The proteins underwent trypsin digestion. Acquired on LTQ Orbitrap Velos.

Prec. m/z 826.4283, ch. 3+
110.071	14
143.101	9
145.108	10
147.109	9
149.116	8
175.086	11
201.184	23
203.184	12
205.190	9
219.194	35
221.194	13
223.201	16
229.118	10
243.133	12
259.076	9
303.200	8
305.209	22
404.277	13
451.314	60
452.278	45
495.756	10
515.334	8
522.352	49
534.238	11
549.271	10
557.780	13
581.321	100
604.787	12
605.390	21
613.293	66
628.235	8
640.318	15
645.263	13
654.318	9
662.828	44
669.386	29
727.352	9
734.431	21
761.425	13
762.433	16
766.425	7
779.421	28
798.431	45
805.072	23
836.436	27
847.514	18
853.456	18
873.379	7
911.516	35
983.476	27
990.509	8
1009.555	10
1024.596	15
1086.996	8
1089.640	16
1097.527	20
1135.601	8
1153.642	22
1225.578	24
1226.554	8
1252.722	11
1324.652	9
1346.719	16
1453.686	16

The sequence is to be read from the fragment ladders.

Neutral mass 2476.263 Da (precursor m/z 826.4283, 3+).

y series, reading in from the C-terminus, initial value water plus a proton (19.018):
y1 451.314: +432.296 = K(+304.21)
y2 522.352: +71.038 = A
y3 669.386: +147.034 = M(+15.99)
y4 798.431: +129.045 = E
y5 911.516: +113.085 = L/I
y6 1024.596: +113.080 = L/I
y7 1153.642: +129.046 = E
y8 1252.722: +99.080 = V
Last y -> MH+ (whole peptide): 1224.55 = an unassigned stretch

b-ion series, N-terminus onward, starting at 1.007 (a proton):
b1 452.278: +451.271 = F with the terminal +304.21
b2 581.321: +129.043 = E
b4 779.421: +198.100 = a gap, perhaps P + T
b5 836.436: +57.015 = G
b6 983.476: +147.040 = M(+15.99)
b7 1097.527: +114.051 = N
b8 1225.578: +128.051 = Q
b9 1324.652: +99.074 = V
b10 1453.686: +129.034 = E

Reading, N- to C-terminus: (+304.21)-FE{198.100}GM(+15.99)NQVELLEM(+15.99)AK(+304.21) (unresolved stretches are given as masses). Each L may be isoleucine.

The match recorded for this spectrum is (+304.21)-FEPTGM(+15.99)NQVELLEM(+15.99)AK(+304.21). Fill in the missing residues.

PT weighs 198.100, for the gap of 198.100.
Whole peptide: calculated 2476.280 Da, measured 2476.263.

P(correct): 0.99
Peak assignments:
- b2, 581.321
- y1, 451.314
- y2, 522.352
- b1, 452.278
- y4, 798.431
- y5, 911.516
- y3, 669.386
- b4, 779.421
- b6, 983.476
- b5, 836.436
- b8, 1225.578
- y7, 1153.642
- whole tag, 305.209
- y3-CH4SO, 605.390
- y4-CH4SO, 734.431
- b7, 1097.527
- y5-CH4SO, 847.514
- b10, 1453.686
- y7-CH4SO, 1089.640
- y6, 1024.596
- int. PTGM(+15.99)NQ, 645.263
- int. EL, 243.133
- y8, 1252.722
- int. VE, 229.118
- b9, 1324.652